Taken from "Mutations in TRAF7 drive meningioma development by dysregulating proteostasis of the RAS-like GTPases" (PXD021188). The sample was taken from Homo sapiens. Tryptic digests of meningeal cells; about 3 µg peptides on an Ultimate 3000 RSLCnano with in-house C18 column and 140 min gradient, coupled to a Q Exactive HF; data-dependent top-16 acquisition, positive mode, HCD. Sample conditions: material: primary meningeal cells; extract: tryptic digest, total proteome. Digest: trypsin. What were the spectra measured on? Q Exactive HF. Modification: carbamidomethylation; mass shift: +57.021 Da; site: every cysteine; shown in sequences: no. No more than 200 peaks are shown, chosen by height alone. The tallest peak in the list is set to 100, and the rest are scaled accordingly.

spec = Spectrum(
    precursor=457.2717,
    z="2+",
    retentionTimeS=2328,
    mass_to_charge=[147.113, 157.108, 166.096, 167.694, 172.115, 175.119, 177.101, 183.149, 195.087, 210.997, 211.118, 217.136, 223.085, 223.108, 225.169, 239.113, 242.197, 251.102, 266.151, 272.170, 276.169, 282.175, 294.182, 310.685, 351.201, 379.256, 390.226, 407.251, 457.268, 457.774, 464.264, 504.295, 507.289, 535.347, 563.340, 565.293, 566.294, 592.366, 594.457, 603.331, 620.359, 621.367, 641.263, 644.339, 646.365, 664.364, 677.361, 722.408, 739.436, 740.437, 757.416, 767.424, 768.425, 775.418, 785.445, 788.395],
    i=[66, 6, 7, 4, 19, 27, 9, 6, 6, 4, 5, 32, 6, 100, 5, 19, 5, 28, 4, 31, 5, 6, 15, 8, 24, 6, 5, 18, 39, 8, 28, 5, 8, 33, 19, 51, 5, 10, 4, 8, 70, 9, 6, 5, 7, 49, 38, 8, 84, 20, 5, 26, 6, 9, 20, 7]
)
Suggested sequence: RIHGVGFK
Posterior probability: 99%
Elemental formula: C42H68N14O9 | Calculated monoisotopic mass: 912.5294 Da | Error: -0.6 ppm | Matched intensity: 50% | Bonds covered: 6 of 7 | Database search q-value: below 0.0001 | Observed mass: 912.529 Da | Order taken from the database: R1-I2
Labelled peaks:
y(1): 147.113
y(2): 294.182
y(3): 351.201
y(5): 507.289
y(6): 644.339
b(3): 407.251
b(4): 464.264
b(5): 563.340
b(5)^2: 282.175
b(6): 620.359
b(6)^2: 310.685
b(7): 767.424
y(2)-H2O: 276.169
b(3)-NH3: 390.226
b(6)-NH3: 603.331
a(2): 242.197
a(3): 379.256
a(5): 535.347
a(6): 592.366
a(7): 739.436
p^2: 457.268
p^2 iso1: 457.774
b(6) iso1: 621.367
a(7) iso1: 740.437
b(7) iso1: 768.425